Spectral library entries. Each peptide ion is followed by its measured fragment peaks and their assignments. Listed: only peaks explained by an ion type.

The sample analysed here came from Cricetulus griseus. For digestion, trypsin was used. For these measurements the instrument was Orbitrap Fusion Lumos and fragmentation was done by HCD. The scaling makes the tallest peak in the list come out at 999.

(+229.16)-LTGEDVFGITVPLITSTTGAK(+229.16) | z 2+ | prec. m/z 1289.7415
(120.081,111) "Imm-F"
(230.170,999) "intact tag"
(315.260,227) "a1"
(343.255,394) "b1"
(376.277,190) "y1"
(504.335,124) "y3"
(706.430,117) "y5"
(745.394,674) "b5"
(793.463,131) "y6"
(844.463,227) "b6"
(894.512,137) "y7"
(991.531,148) "b7"
(1048.552,379) "b8"
(1161.636,246) "b9"
(1217.731,302) "y10"
(1244.675,229) "b10-H2O"
(1262.681,134) "b10"
Estimated probability: 99%

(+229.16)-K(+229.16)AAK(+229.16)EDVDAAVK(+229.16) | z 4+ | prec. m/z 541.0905
(230.171,320) "intact tag"
(294.218,58) "b1++"
(376.277,474) "y1"
(405.940,58) "b5+++"
(444.282,999) "b6+++"
(475.345,315) "y2"
(477.305,47) "b7+++"
(515.648,907) "b8+++"
(539.327,203) "b9+++"
(546.383,222) "y3"
(563.006,147) "b10+++"
(617.419,418) "y4"
(665.920,179) "b6++"
(732.447,162) "y5"
(772.968,334) "b8++"
(787.963,58) "y11++"
(808.487,161) "b9++"
(831.516,232) "y6"
(844.005,186) "b10++"
(946.543,49) "y7"
Estimated probability: 99%